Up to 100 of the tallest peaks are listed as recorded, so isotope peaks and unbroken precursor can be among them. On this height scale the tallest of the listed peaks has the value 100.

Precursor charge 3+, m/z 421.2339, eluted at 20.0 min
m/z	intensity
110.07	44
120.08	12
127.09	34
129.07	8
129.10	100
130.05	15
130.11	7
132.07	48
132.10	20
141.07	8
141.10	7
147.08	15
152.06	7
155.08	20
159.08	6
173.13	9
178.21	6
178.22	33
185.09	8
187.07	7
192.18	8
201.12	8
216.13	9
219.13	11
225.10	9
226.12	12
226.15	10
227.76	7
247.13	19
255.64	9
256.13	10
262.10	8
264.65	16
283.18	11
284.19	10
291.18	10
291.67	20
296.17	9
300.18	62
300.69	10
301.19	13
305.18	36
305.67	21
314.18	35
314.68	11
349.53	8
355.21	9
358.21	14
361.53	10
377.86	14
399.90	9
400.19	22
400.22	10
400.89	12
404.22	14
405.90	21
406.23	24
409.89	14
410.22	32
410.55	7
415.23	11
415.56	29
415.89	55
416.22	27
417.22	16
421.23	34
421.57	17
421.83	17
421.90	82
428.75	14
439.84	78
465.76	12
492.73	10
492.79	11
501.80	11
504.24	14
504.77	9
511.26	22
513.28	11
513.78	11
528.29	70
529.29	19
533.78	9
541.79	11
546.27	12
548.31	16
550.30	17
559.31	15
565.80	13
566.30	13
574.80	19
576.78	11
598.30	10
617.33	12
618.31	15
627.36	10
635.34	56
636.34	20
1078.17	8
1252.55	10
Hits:
1. QRDKVSSKNSL 0.99
PTMs: none
Precursor error: +1.0 ppm
From protein: Heat shock cognate 71 kDa protein (HSPA8, P11142)
Residues: 532-542
Taxon: Homo sapiens
Residues the ladder does not order: Q1-D3, S7-N9
Explained peaks: 132.10: y1, 201.12: y2-H2O, 219.13: y2, 255.64: b4-H2O++, 256.13: b4-NH3++, 264.65: b4++, 305.18: b5-H2O++, 305.67: b5-NH3++, 314.18: b5++, 314.68: b5++ 13C, 400.19: b3, 415.23: precursor-H2O+++, 415.56: precursor-NH3+++, 421.23: precursor+++, 421.57: precursor+++ 13C, 511.26: b4-NH3, 513.28: b9-H2O++, 513.78: b9-H2O++ 13C, 528.29: b4, 529.29: b4 13C, 548.31: y5, 565.80: b10++, 566.30: b10++ 13C, 617.33: y6-H2O, 618.31: y6-NH3, 627.36: b5, 635.34: y6, 636.34: y6 13C

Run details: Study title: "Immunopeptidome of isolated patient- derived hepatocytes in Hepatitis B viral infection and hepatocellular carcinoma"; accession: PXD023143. The biological source of the sample is Homo sapiens. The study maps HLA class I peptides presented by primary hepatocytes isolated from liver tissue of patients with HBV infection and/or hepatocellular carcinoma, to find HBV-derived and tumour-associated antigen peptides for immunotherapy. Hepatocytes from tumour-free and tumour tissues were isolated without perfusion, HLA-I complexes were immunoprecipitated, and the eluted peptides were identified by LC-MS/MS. Conditions of this sample: extract: HLA-I bound peptides (immunoprecipitation). These peptides were analyzed without prior protease digestion. Tandem mass spectra were obtained on Orbitrap Fusion Lumos by means of HCD fragmentation.